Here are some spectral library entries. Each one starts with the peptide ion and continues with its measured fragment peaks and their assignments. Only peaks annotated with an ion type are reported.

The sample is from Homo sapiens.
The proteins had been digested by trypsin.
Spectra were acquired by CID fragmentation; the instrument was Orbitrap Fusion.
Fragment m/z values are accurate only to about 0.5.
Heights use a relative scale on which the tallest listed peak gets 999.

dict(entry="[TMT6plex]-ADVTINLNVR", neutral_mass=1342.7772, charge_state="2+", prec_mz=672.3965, peaks=[(273.23, 64, "a1"), (301.25, 99, "b1"), (416.29, 660, "b2"), (417.17, 74, "b2 iso1"), (501.37, 73, "y4"), (515.32, 164, "b3"), (598.40, 165, "b4-H2O or y5-NH3"), (615.30, 138, "y5"), (616.38, 314, "b4"), (617.57, 88, "b4 iso1"), (663.77, 615, "parent-H2O²⁺"), (728.34, 87, "y6"), (729.35, 212, "b5"), (829.23, 360, "y7"), (843.38, 364, "b6"), (928.80, 999, "y8"), (956.31, 160, "b7"), (1043.51, 262, "y9"), (1169.42, 131, "b9")])
Est. probability: 99%

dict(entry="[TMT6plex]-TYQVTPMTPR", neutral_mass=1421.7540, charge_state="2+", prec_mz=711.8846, peaks=[(255.15, 62, "y2-NH3"), (331.32, 129, "b1"), (494.30, 107, "b2"), (594.33, 59, "a3"), (601.35, 278, "y5"), (622.39, 371, "b3"), (623.57, 51, "b3 iso1"), (693.53, 190, "a4"), (702.89, 999, "parent-H2O²⁺"), (721.50, 173, "b4"), (822.47, 531, "b5"), (1092.29, 291, "y9"), (1093.33, 78, "y9 iso1"), (1151.50, 221, "b8")])
Est. probability: 99%

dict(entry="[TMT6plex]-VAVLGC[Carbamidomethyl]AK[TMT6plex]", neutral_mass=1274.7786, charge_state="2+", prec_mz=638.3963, peaks=[(329.36, 352, "b1"), (376.38, 624, "y1"), (400.35, 531, "b2"), (447.43, 377, "y2"), (499.40, 967, "b3"), (607.28, 276, "y3"), (612.47, 624, "b4"), (664.34, 818, "y4"), (777.58, 999, "y5"), (876.54, 902, "y6"), (947.49, 837, "y7")])
Est. probability: 99%